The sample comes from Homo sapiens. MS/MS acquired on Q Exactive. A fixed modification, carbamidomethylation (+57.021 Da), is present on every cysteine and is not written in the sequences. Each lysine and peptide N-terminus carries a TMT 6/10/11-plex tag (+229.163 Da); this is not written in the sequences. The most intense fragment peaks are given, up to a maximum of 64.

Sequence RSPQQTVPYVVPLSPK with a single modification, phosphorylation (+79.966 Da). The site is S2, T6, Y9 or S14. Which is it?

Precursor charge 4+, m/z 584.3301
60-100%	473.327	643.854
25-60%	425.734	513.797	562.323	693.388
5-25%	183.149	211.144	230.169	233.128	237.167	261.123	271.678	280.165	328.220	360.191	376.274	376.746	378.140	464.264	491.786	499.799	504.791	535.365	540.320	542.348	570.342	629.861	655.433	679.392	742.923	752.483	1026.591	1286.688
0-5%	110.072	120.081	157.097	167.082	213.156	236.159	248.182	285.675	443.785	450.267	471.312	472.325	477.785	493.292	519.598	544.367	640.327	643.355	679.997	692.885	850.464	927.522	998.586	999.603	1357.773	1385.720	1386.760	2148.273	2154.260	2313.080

The evidence from y5++ at 425.734, b9++ at 643.854 and b10++ at 693.388 fits S14 and not Y9. There is a fit between b7++ at 513.797, b9++ at 643.854 and b10++ at 693.388 and S14, and none between b7++ at 513.797, b9++ at 643.854 and b10++ at 693.388 and T6. Fits S14, not S2: b7++ at 513.797, b9++ at 643.854 and b10++ at 693.388. Modification site S14, peptide RSPQQTVPYVVPLS(ph)PK.

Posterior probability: 99%
Fragment assignments: 183.149: PL-CO internal, 211.144: PL internal, 230.169: cleaved tag, 233.128: PY-CO internal, 237.167: y2++, 261.123: PY internal, 271.678: y3-H3PO4++, 328.220: y4-H3PO4++, 360.191: VPY internal, 376.274: y1, 376.746: y5-H3PO4++, 378.140: PLS(ph) internal, 425.734: y5++, 464.264: b6++, 473.327: y2, 504.791: b7-H2O++, 513.797: b7++, 562.323: b8++, 640.327: y3, 643.854: b9++, 655.433: y4-H3PO4, 693.388: b10++, 742.923: b11++, 752.483: y5-H3PO4, 850.464: y5, 927.522: b6, 998.586: a7, 999.603: a7 13C, 1026.591: b7, 1286.688: b9